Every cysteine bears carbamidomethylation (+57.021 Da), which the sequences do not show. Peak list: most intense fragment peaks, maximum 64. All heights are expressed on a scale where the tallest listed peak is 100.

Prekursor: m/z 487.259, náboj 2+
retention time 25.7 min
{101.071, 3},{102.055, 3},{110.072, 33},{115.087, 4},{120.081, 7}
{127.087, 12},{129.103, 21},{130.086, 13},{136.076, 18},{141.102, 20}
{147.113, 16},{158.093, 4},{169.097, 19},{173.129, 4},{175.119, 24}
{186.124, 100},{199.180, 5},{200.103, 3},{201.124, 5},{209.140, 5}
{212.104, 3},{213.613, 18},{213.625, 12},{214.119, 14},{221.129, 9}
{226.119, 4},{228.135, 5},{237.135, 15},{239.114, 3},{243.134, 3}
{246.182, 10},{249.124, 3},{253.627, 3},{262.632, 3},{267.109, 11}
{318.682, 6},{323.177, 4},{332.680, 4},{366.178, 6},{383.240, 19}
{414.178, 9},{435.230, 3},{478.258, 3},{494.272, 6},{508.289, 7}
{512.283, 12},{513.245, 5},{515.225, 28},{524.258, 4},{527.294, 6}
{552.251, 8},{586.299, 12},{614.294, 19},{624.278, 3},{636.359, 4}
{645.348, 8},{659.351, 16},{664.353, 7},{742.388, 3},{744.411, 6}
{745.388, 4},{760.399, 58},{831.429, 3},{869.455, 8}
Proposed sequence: NVTFEHVK, 99%
Modified residues: none
Chemical formula: C44H68N12O13
Share of listed intensity explained: 61%
What each peak is:
102.06,immonium E
110.07,immonium H
120.08,immonium F
129.10,y1-H2O
130.09,y1-NH3
147.11,y1
173.13,internal-VT-CO
186.12,a2
201.12,internal-VT
209.14,internal-HV-CO
214.12,b2
221.13,internal-TF-CO
237.14,internal-HV
239.11,internal-EH-CO
246.18,y2
249.12,internal-TF
267.11,internal-EH
366.18,internal-EHV
383.24,y3
414.18,internal-FEH
478.26,precursor-H2O 2+
494.27,y4-H2O
512.28,y4
513.25,internal-FEHV
515.23,internal-TFEH
659.35,y5
742.39,y6-H2O
760.40,y6

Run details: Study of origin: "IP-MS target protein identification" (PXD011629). Conditions of this sample: material: SDS-PAGE gel band of immunoprecipitate; treatment: immunoprecipitation with monoclonal antibody; extract: antibody pull-down, in-gel digest. Digest: trypsin. MS2 fragmentation method: HCD.